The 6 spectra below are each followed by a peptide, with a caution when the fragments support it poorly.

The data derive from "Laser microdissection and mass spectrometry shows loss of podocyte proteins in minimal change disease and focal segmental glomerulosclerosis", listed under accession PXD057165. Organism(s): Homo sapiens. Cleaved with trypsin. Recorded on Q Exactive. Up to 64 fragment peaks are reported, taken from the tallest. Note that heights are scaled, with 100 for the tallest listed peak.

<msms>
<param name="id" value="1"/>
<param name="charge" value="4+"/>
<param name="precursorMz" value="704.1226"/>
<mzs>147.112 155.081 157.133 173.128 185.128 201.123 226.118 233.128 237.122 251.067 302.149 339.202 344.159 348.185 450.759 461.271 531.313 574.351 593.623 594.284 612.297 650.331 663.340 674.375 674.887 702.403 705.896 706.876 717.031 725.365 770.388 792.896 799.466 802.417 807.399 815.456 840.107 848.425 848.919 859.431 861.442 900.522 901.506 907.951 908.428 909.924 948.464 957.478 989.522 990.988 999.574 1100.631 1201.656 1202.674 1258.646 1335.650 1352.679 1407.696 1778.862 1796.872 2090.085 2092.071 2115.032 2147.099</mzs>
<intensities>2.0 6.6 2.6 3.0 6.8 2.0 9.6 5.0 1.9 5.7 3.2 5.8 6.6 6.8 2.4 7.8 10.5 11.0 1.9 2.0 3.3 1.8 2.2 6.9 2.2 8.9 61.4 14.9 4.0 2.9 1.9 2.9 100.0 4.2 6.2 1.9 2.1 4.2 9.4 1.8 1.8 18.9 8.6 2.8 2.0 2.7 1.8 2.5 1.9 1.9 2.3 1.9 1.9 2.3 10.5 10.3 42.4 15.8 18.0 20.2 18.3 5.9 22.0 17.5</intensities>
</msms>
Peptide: IAESN[Deamidated]HIKLSGSNPYTTVTPQIINSK
Probability: 60%
Other contenders: IAESNHIKLSGSN[Deamidated]PYTTVTPQIINSK (30%)
Protein's organism: Homo sapiens
Annotation for the leading candidate:
- 147.112: y1+
- 157.133: a2+
- 173.128: internal LS-CO
- 185.128: b2+
- 201.123: internal LS
- 226.118: internal PQ
- 339.202: internal PQI
- 348.185: y3+
- 450.759: y8++
- 461.271: y4+
- 574.351: y5+
- 702.403: y6+
- 725.365: b14++
- 799.466: y7+
- 848.425: b16-H2O++
- 848.919: b16-NH3++
- 900.522: y8+
- 907.951: b17++
- 948.464: b18-H2O++
- 957.478: b18++
- 989.522: b9-H2O+
- 999.574: y9+
- 1100.631: y10+
- 1201.656: y11+
- 1335.650: b13-NH3+
- 1352.679: b13+
- 1796.872: b17-H2O+

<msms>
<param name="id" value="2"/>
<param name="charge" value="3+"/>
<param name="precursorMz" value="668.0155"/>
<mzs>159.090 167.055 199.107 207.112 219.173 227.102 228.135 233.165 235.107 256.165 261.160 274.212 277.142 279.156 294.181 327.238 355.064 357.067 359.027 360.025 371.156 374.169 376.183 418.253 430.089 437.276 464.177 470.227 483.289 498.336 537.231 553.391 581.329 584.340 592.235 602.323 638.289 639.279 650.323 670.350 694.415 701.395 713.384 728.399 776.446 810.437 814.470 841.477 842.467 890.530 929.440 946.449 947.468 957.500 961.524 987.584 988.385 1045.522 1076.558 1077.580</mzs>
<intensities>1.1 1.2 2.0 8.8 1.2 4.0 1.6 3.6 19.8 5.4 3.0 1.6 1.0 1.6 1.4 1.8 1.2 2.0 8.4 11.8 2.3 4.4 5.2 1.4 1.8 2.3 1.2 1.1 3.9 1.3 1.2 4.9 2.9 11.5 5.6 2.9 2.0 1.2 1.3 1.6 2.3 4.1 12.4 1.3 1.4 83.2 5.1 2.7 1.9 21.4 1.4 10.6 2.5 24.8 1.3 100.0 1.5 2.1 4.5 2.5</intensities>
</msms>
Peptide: none found

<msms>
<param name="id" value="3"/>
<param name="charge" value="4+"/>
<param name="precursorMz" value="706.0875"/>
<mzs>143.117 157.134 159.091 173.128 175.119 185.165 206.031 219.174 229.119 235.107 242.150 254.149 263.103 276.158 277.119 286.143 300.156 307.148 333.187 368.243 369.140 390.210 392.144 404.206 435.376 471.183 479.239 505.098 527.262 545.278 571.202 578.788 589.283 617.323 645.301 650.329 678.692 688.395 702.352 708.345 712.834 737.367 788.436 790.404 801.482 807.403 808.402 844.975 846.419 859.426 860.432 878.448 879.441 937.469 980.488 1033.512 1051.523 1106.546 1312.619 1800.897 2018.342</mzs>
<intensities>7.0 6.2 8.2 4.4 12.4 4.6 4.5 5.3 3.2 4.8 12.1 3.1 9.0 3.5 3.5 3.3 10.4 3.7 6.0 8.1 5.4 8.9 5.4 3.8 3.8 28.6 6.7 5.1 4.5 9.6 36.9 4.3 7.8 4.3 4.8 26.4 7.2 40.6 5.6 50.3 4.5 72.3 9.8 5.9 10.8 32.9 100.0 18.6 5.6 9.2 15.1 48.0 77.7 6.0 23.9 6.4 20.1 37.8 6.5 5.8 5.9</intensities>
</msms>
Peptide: EK[Methyl]LC[Carbamidomethyl]YVALDFEQEMATAASSSSLEK
Probability: 75%
Other contenders: E[Methyl]KLC[Carbamidomethyl]YVALDFEQEMATAASSSSLEK (15%)
Annotation for the leading candidate:
- 229.119: internal LD
- 235.107: internal DF-CO
- 254.149: b2-H2O+
- 263.103: internal DF
- 276.158: y2+
- 277.119: internal FE
- 300.156: internal ALD
- 392.144: internal DFE
- 404.206: b6++
- 527.262: b4-H2O+
- 545.278: b4+
- 650.329: y6+
- 708.345: b5+
- 737.367: y7+
- 790.404: y8-H2O+
- 807.403: b6+
- 808.402: y8+
- 860.432: b7-H2O+
- 878.448: b7+
- 879.441: y9+
- 980.488: y10+
- 1033.512: y11-H2O+
- 1051.523: y11+
- 1106.546: b9+

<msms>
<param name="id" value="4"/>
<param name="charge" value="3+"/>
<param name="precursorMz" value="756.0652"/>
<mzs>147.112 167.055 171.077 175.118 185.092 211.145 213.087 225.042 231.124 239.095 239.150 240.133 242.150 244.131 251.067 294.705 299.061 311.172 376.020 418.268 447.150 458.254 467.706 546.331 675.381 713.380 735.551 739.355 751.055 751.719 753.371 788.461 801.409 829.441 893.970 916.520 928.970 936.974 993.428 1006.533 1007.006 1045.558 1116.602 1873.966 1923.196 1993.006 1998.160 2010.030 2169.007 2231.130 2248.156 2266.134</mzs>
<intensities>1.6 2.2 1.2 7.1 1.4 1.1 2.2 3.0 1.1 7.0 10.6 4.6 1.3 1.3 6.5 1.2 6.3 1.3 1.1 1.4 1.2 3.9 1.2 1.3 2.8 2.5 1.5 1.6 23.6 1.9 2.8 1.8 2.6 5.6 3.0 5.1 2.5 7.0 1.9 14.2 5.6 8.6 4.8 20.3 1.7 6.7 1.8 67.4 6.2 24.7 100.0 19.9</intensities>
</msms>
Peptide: QKHSQAVEELAEQLEQTK[Methyl]R
Probability: 85%
Other contenders: none of these (15%)
PTMs: methylation on K18 | Elemental formula: C95H160N30O34 | Calculated monoisotopic mass: 2265.1713 Da | Precursor mass error: +1.1 ppm | Bond coverage: 11 of 18 | Protein's organism: Homo sapiens | Order not shown by the fragments: S4-Q5, A6-L10, Q16-K18
Annotation:
- 175.118: y1+
- 239.150: b2-H2O+
- 240.133: b2-NH3+
- 546.331: y4+
- 675.381: y5+
- 713.380: y18+++
- 788.461: y6+
- 829.441: y14++
- 916.520: y7+
- 936.974: y16++
- 1045.558: y8+
- 1116.602: y9+
- 1993.006: y17-NH3+
- 2010.030: y17+

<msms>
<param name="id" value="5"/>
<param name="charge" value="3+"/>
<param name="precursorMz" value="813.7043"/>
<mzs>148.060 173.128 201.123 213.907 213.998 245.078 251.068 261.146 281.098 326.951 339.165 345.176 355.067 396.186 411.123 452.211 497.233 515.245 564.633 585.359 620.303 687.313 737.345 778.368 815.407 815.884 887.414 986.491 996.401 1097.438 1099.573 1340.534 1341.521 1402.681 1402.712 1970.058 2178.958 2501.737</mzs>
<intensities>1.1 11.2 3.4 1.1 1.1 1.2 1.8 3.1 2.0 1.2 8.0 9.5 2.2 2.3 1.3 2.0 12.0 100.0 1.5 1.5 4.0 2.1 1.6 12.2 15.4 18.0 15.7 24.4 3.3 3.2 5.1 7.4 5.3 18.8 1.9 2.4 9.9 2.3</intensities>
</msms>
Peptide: TVETRDGQVINETSQH[Oxidation]HDDLE
Probability: 20%
Other contenders: TVETRDGQVINETSQHH[Oxidation]DDLE (20%); none of these (60%)
Annotation for the leading candidate:
- 148.060: y1+
- 173.128: a2+
- 201.123: b2+
- 261.146: y2+
- 887.414: b8+
- 986.491: b9+
- 996.401: y8+
- 1097.438: y9+
- 1099.573: b10+
- 1340.534: y11+
- 2178.958: b19+

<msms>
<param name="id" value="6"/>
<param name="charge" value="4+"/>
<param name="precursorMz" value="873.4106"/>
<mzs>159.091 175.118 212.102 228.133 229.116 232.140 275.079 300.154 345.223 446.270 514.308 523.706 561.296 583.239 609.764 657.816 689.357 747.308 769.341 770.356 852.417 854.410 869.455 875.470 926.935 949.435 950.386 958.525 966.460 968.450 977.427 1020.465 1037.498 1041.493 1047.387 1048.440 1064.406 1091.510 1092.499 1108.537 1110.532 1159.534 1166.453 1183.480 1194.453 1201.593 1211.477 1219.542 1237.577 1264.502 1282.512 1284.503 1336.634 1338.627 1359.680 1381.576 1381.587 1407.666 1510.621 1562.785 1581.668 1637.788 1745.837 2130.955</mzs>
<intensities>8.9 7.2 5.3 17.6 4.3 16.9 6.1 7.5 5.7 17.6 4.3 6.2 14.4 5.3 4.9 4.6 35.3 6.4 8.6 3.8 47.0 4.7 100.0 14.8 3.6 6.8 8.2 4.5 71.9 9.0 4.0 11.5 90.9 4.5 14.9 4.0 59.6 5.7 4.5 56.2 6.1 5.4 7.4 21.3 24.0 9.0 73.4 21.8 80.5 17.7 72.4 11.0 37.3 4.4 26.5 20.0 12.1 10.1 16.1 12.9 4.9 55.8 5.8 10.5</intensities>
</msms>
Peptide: GTNESLERQMREMEENFAVEAANYQDTIGR at M+2
Probability: 75%
Other contenders: GTNESLERQMREMEEN[Deamidated]FAVEAANYQDTIGR at M+1 (5%); none of these (20%)
Protein's organism: Homo sapiens
Annotation for the leading candidate:
- 175.118: y1+
- 229.116: internal VE
- 232.140: y2+
- 300.154: internal AVE
- 345.223: y3+
- 446.270: y4+
- 561.296: y5+
- 689.357: y6+
- 852.417: y7+
- 949.435: y8-NH3+
- 966.460: y8+
- 1020.465: y9-NH3+
- 1037.498: y9+
- 1091.510: y10-NH3+
- 1108.537: y10+
- 1237.577: y11+
- 1336.634: y12+